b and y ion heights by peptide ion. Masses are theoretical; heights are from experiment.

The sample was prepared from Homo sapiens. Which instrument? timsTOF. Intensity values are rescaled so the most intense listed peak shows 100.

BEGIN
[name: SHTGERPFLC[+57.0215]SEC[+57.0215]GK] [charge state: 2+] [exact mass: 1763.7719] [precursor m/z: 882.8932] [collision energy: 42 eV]
m/z | I(rel) (%) | assignment
668.311 | 82 | b6
740.270 | 85 | y6
853.354 | 100 | y7
1000.423 | 74 | y8
1439.641 | 59 | y12
END

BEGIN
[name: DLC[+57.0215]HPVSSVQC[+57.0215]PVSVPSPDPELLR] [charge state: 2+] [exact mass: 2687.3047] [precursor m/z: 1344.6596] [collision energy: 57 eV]
m/z | I(rel) (%) | assignment
526.208 | 87 | b4
627.382 | 46 | y5
742.409 | 100 | y6
1023.547 | 51 | y9
1405.769 | 21 | y13
1479.672 | 9 | b13
END

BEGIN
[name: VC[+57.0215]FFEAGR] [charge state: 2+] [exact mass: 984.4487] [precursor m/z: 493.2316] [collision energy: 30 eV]
m/z | I(rel) (%) | assignment
303.178 | 23 | y3
432.220 | 25 | y4
579.289 | 55 | y5
726.357 | 100 | y6
886.388 | 19 | y7
END

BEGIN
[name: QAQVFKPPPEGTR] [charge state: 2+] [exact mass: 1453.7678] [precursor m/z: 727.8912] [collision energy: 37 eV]
m/z | I(rel) (%) | assignment
328.162 | 60 | b3
427.230 | 53 | b4
574.298 | 53 | b5
753.389 | 89 | y7
881.484 | 100 | y8
1028.552 | 80 | y9
END

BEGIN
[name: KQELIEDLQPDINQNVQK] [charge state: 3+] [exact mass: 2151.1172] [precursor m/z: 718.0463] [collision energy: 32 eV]
m/z | I(rel) (%) | assignment
428.724 | 31 | b7²⁺
485.266 | 22 | b8²⁺
488.283 | 24 | y4
499.287 | 14 | b4
528.278 | 100 | y9²⁺
592.307 | 25 | y10²⁺
612.372 | 27 | b5
616.341 | 21 | y5
655.335 | 23 | b11²⁺
730.384 | 31 | y6
741.414 | 16 | b6
843.468 | 23 | y7
856.441 | 31 | b7
958.495 | 20 | y8
969.525 | 31 | b8
1003.513 | 23 | b17²⁺
1055.548 | 26 | y9
1097.584 | 17 | b9
1183.607 | 7 | y10
END

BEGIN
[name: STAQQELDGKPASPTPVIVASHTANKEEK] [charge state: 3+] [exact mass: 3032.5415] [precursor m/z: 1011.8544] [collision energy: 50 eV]
m/z | I(rel) (%) | assignment
516.241 | 71 | b5
607.312 | 100 | y11²⁺
647.336 | 88 | y5
819.421 | 79 | y7
940.000 | 61 | y18²⁺
988.526 | 90 | y19²⁺
1039.542 | 75 | b21²⁺
1043.512 | 13 | y9
1052.573 | 74 | y20²⁺
1114.549 | 48 | y10
1158.595 | 92 | b23²⁺
1194.114 | 35 | b24²⁺
1195.140 | 87 | y23²⁺
1213.617 | 51 | y11
END

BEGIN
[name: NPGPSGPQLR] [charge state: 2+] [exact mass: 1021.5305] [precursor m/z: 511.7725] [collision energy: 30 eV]
m/z | I(rel) (%) | assignment
269.124 | 20 | b3
288.203 | 33 | y2
453.209 | 29 | b5
513.314 | 47 | y4
570.336 | 33 | y5
657.368 | 86 | y6
735.342 | 16 | b8
754.421 | 100 | y7
811.442 | 99 | y8
908.495 | 17 | y9
END

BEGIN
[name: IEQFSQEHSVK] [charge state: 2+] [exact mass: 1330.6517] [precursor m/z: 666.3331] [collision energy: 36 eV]
m/z | I(rel) (%) | assignment
243.134 | 98 | b2
333.213 | 30 | y3
371.193 | 100 | b3
470.272 | 56 | y4
518.261 | 85 | b4
599.315 | 39 | y5
727.373 | 77 | y6
814.405 | 35 | y7
961.474 | 56 | y8
999.453 | 52 | b8
1089.532 | 65 | y9
1218.575 | 39 | y10
END

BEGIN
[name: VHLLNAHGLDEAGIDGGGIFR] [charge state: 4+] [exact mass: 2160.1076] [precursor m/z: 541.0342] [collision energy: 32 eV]
m/z | I(rel) (%) | assignment
322.187 | 42 | y2
350.219 | 48 | b3
435.271 | 52 | y3
463.303 | 22 | b4
478.277 | 45 | b9²⁺
492.293 | 54 | y4
535.791 | 36 | b10²⁺
549.314 | 52 | y5
600.312 | 75 | b11²⁺
606.336 | 78 | y6
635.831 | 65 | b12²⁺
648.383 | 53 | b6
664.341 | 8 | b13²⁺
721.363 | 100 | y7
834.447 | 29 | y8
891.468 | 32 | y9
END

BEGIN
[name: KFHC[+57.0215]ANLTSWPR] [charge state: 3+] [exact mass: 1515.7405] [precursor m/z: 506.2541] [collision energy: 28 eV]
m/z | I(rel) (%) | assignment
272.172 | 29 | y2
379.674 | 33 | b6²⁺
436.216 | 47 | b7²⁺
458.251 | 27 | y3
530.256 | 35 | b9²⁺
545.283 | 100 | y4
573.260 | 23 | b4
621.296 | 44 | y10²⁺
644.297 | 44 | b5
646.331 | 36 | y5
758.340 | 31 | b6
759.415 | 50 | y6
871.424 | 26 | b7
873.458 | 20 | y7
1104.526 | 8 | y9
END

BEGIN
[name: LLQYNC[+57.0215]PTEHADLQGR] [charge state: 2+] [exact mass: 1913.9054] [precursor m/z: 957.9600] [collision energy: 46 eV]
m/z | I(rel) (%) | assignment
360.199 | 50 | y3
473.283 | 33 | y4
518.297 | 63 | b4
588.310 | 87 | y5
659.347 | 30 | y6
796.406 | 100 | y7
1123.549 | 50 | y10
1283.580 | 60 | y11
1397.623 | 17 | y12
END

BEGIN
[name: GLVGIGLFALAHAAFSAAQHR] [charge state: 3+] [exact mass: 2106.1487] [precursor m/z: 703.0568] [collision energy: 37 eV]
m/z | I(rel) (%) | assignment
270.181 | 46 | b3
312.178 | 31 | y2
327.203 | 34 | b4
440.287 | 54 | b5
511.274 | 27 | y4
548.276 | 50 | y10²⁺
583.794 | 29 | y11²⁺
610.392 | 33 | b7
640.336 | 46 | y12²⁺
669.343 | 22 | y6
675.855 | 59 | y13²⁺
749.389 | 31 | y14²⁺
816.411 | 58 | y7
834.442 | 51 | y16²⁺
834.467 | 26 | b18²⁺
887.448 | 38 | y8
890.984 | 45 | y17²⁺
919.495 | 100 | y18²⁺
958.485 | 13 | y9
969.029 | 48 | y19²⁺
1095.544 | 27 | y10
1166.581 | 29 | y11
1350.703 | 30 | y13
END

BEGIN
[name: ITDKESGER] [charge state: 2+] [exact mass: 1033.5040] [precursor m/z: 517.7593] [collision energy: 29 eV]
m/z | I(rel) (%) | assignment
361.183 | 61 | y3
448.215 | 100 | y4
577.258 | 82 | y5
587.304 | 26 | b5
705.353 | 91 | y6
820.380 | 70 | y7
921.427 | 64 | y8
END